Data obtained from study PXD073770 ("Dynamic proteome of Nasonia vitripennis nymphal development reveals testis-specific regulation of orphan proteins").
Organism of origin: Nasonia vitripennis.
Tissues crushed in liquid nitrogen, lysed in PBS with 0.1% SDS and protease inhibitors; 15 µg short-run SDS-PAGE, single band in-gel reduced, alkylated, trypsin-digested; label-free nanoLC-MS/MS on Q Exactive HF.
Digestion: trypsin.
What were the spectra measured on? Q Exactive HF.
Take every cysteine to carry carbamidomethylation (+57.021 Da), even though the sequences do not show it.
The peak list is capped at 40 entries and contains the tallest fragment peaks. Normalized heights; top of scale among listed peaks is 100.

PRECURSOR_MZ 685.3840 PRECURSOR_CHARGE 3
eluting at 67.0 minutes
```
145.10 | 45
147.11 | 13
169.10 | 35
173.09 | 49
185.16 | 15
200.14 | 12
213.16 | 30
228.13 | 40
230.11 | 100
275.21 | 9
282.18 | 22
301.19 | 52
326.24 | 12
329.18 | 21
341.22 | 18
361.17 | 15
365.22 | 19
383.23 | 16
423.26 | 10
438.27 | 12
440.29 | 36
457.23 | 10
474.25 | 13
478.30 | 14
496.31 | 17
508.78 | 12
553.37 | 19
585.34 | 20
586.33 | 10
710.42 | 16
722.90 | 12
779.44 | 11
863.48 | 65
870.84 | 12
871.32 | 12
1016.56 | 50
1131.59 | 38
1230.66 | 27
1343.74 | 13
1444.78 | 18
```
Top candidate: TAGVPAITLVDPTSKEDIVK (prob. 99%)
Chemical formula: C91H156N22O31
Cleavages seen: 10 of 19
Observed mass: 2053.130 Da
Order taken from the database: T1-A2, P5-A6, P12-V19
Peak identities: y1 = 147.11, y9 = 1016.56, y9++ = 508.78, y10 = 1131.59, y11 = 1230.66, y12 = 1343.74, y13 = 1444.78, y13++ = 722.90, y14++ = 779.44, y16++ = 863.48, b2 = 173.09, b3 = 230.11, b4 = 329.18, a2 = 145.10, a4 = 301.19, int PA = 169.10, int LV-CO = 185.16, int LV = 213.16, int AGV = 228.13, int PAI = 282.18, int PAIT = 383.23, int EDIV = 457.23, int PAITL = 496.31